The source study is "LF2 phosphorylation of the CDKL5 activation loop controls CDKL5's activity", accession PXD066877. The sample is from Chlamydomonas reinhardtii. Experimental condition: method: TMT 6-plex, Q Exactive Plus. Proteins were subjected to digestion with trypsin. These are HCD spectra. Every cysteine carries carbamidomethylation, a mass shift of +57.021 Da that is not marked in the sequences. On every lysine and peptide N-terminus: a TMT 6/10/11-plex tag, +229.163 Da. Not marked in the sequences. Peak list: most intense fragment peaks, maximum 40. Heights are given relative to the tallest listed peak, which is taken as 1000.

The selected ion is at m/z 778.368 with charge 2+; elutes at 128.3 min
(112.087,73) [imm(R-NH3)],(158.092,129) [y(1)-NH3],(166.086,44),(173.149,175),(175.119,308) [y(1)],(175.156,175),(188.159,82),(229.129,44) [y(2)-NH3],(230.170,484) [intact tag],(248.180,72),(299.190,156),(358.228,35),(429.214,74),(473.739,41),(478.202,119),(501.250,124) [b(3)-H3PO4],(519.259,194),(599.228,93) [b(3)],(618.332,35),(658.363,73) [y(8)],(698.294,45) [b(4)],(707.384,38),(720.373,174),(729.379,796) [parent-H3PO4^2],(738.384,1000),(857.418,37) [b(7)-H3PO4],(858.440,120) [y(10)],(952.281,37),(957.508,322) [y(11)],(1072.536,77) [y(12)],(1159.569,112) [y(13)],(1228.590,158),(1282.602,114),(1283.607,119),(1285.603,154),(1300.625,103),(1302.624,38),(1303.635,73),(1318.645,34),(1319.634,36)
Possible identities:
1. S[Phospho]SDVEAGAAAAAAR [99%]
Formula: C57[13C]4H104N18[15N]O26P; Share of listed intensity explained: 46%; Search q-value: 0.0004; Protein: Protein kinase domain-containing protein (CHLRE_10g434500v5, A0A2K3DA31); Order not fixed by the main ion series: E5-A6, G7-A13